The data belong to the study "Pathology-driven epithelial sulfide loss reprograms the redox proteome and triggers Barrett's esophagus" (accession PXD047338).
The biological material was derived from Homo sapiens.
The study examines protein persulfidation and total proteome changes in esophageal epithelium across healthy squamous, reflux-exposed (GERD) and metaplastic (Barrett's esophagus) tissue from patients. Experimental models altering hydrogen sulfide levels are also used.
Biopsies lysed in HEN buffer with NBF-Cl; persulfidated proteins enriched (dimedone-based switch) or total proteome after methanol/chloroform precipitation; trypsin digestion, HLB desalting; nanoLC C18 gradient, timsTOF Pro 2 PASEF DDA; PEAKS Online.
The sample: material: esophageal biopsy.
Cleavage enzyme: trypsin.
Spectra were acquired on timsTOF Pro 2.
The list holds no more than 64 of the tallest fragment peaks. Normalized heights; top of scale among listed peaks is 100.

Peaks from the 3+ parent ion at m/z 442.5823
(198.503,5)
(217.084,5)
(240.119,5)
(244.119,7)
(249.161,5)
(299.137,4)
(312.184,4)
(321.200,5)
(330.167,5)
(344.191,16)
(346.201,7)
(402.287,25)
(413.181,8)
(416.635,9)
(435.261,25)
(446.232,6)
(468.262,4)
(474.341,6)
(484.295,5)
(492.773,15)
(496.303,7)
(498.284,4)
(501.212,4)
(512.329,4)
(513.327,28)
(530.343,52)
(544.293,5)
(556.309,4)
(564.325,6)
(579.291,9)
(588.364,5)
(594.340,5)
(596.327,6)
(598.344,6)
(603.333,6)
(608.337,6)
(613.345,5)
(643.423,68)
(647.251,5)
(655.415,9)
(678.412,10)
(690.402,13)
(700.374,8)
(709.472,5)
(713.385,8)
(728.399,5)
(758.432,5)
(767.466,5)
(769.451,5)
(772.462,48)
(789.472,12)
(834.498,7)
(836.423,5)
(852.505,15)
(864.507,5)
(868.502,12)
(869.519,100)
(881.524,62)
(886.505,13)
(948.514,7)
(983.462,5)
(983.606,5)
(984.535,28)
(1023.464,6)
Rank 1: VELDPEIQKVR (confidence 50%) or VEIDPEIQKVR (confidence 50%)
These differ only by I and L, which have the same mass.
Observed mass: 1324.725 Da
Marked peaks (top candidate): 402.287 -> y3; 530.343 -> y4; 643.423 -> y5; 772.462 -> y6; 869.519 -> y7; 435.261 -> y7^2+; 984.535 -> y8; 492.773 -> y8^2+; 512.329 -> y4-18; 852.505 -> y7-17